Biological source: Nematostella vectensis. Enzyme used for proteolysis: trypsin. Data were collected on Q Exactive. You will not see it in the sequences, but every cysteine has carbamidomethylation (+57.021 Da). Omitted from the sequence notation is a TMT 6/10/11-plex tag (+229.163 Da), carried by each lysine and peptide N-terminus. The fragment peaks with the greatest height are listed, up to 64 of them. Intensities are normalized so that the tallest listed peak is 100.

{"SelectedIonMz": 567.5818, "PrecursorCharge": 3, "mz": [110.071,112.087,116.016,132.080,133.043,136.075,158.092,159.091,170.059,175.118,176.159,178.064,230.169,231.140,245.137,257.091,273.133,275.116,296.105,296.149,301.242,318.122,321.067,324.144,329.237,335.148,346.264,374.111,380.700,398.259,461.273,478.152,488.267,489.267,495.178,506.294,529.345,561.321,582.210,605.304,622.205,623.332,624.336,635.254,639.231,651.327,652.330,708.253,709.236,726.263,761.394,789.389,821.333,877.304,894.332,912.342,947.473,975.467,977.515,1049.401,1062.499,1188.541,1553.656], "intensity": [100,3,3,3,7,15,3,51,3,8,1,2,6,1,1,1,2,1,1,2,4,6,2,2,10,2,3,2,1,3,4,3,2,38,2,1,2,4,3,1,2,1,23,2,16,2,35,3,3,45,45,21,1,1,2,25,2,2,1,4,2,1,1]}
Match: VCYHWSGSCCR (99%)
Modifications: only the fixed ones
Elemental formula: C68[13C]4H106N21[15N]O20S3
Monoisotopic mass: 1699.7220 Da
Precursor error: +0.9 ppm
Explained intensity: 91%
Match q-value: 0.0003
Matched peaks: imm. H at 110.071; imm. R-17 at 112.087; imm. C(cam) at 133.043; imm. Y at 136.075; y1-17 at 158.092; imm. W at 159.091; y1 at 175.118; cleaved tag at 230.169; HW-28 internal at 296.149; a1 at 301.242; y2-17 at 318.122; CC internal at 321.067; HW internal at 324.144; b1 at 329.237; y2 at 335.148; a2 at 461.273; y3-17 at 478.152; b2 at 489.267; y3 at 495.178; y4 at 582.210; y5-17 at 622.205; a3 at 624.336; y5 at 639.231; b3 at 652.330; y6-18 at 708.253; y6-17 at 709.236; y6 at 726.263; a4 at 761.394; b4 at 789.389; y7-18 at 894.332; y7 at 912.342; a5 at 947.473; b5 at 975.467; y8 at 1049.401; b6 at 1062.499; b8-18 at 1188.541